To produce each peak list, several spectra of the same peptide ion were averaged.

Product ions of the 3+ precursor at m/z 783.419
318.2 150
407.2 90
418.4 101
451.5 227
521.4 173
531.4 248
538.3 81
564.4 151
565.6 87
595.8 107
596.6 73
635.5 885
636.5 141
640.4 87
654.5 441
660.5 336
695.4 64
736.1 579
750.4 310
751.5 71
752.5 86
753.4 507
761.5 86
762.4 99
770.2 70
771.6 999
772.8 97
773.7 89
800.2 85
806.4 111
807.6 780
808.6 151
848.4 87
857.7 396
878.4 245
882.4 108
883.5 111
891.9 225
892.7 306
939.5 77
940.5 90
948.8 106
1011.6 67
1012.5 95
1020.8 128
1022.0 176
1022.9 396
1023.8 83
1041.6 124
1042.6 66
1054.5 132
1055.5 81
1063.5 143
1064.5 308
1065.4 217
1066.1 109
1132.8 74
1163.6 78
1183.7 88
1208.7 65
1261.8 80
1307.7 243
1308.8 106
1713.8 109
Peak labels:
mz,ion
318.2,y3++
418.4,b1
451.5,y1
521.4,y2-NH3 or y7++
531.4,b2
538.3,y2
595.8,b8-H2O++
635.5,y3
636.5,y3 isotope
654.5,b9++
660.5,b3
736.1,b10++
750.4,y4
751.5,y4 isotope
762.4,b11-H2O++
771.6,b11++
800.2,b12++
807.6,y5
808.6,y5 isotope
848.4,b13-H2O++
857.7,b13++
878.4,y6
940.5,b15-H2O++
1041.6,y7
1042.6,y7 isotope
1064.5,b6
1065.4,b6 isotope
1208.7,b8
1307.7,b9
1308.8,b9 isotope
1713.8,b13
Sequence: [iTRAQ8plex]-LIEPFC[Carbamidomethyl]SGVYAGDPSK[iTRAQ8plex]
Chance of being right: 99%
Competing matches: nothing close
Mods: an iTRAQ 8-plex tag on the N-terminus, carbamidomethylation on C6 and an iTRAQ 8-plex tag on K16
Chemical formula: C92[13C]14H166N24[15N]2O31S
Calculated mass: 2347.2343 Da
Matched intensity: 65%
Backbone bonds with an ion: 12 of 15
Protein match: Protoporphyrinogen oxidase 1, chloroplastic (PPOX1, P55826)
Position in protein: 210-225
Residues the ladder does not order: P4-C6, S7-G8

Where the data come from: The sample is from Arabidopsis thaliana. The experiment used CID for fragmentation. Expect fragment mass errors of up to 0.5 m/z.